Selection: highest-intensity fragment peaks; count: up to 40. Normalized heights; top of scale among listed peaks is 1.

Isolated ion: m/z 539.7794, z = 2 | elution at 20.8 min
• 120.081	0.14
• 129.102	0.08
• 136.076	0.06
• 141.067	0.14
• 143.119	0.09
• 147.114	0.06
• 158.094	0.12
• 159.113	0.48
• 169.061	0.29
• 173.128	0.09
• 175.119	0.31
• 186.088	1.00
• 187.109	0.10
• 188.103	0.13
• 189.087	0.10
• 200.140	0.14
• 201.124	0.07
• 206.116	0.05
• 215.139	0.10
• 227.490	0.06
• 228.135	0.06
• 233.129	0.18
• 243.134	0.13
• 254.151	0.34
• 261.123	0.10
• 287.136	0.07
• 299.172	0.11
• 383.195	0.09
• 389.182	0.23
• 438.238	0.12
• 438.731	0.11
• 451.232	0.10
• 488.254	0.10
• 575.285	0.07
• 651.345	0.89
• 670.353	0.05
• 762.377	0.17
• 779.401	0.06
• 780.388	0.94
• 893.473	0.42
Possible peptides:
- ANIELSFER: confident
Modified residues: none
Share of listed intensity explained: 69%
Bonds covered: 5 of 8
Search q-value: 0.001
Measured neutral mass: 1077.544 Da
Residues whose order the peaks leave open: A1-N2, L5-S6, F7-E8
Peak labels: 186.088: b2, 780.388: y6, 651.345: y5, 893.473: y7, 175.119: y1, 169.061: b2-NH3, 762.377: y6-H2O, 200.140: internal NI-CO, 120.081: immonium F, 243.134: internal IE, 158.094: a2, 438.238: y7-H2O++, 438.731: y7-NH3++, 299.172: b3, 451.232: y3, 261.123: y4-NH3++, 215.139: internal IE-CO, 173.128: internal LS-CO, 287.136: y2-NH3, 201.124: internal LS, 228.135: internal NI

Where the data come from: The peptides result from digestion with trypsin. Instrument used: Q Exactive HF. Fragmentation used: HCD.